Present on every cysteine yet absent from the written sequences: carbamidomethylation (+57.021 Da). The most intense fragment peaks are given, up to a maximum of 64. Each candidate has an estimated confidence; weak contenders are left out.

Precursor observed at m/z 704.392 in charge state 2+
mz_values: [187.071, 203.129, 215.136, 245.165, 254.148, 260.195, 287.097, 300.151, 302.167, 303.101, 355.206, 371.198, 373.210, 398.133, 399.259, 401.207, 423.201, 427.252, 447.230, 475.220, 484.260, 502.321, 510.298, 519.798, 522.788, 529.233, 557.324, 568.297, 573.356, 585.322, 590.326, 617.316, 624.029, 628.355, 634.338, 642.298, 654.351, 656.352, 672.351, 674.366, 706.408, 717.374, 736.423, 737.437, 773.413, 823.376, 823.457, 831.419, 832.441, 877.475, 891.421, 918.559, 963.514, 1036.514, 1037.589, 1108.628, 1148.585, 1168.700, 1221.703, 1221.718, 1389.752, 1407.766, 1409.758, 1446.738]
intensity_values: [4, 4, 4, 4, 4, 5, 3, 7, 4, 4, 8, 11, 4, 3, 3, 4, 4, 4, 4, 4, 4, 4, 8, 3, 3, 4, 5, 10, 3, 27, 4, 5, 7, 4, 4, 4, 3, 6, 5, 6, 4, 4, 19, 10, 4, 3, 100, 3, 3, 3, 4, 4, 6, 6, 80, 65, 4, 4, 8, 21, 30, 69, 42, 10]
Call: GEIAK[hydroxyisobutyryl]SYAELIK
Confidence: 90%
Monoisotopic mass: 1406.7657 Da
Bond coverage: 8 of 11
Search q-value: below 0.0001
Protein match: Ubiquitin carboxyl-terminal hydrolase 15 (Usp15, Q8R5H1)
Taxon: Mus musculus
Order not shown by the fragments: G1-E2, E9-L10, I11-K12
Ion assignments: 187.071 (b(2)+) | 260.195 (y(2)+) | 300.151 (b(3)+) | 371.198 (b(4)+) | 399.259 (internal IAK[hydroxyisobutyryl]) | 427.252 (internal AELI) | 502.321 (y(4)+) | 510.298 (y(8)-H2O++) | 557.324 (a(5)+) | 568.297 (b(5)-NH3+) | 573.356 (y(5)+) | 585.322 (b(5)+) | 654.351 (b(6)-H2O+) | 672.351 (b(6)+) | 736.423 (y(6)+) | 823.457 (y(7)+) | 1037.589 (y(8)+) | 1108.628 (y(9)+) | 1148.585 (b(10)+) | 1221.703 (y(10)+) | 1407.766 (p+)

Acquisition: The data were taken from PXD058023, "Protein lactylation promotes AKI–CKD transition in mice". Sample from Mus musculus. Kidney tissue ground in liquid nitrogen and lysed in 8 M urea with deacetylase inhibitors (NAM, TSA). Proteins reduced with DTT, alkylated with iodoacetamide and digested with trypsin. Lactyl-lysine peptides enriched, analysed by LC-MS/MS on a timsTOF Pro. Recorded for this sample: material: kidney. The digest was prepared with trypsin. Measurements were performed with timsTOF Pro as the instrument. Where isotope peaks gave a fragment's charge, it was converted to its singly charged m/z.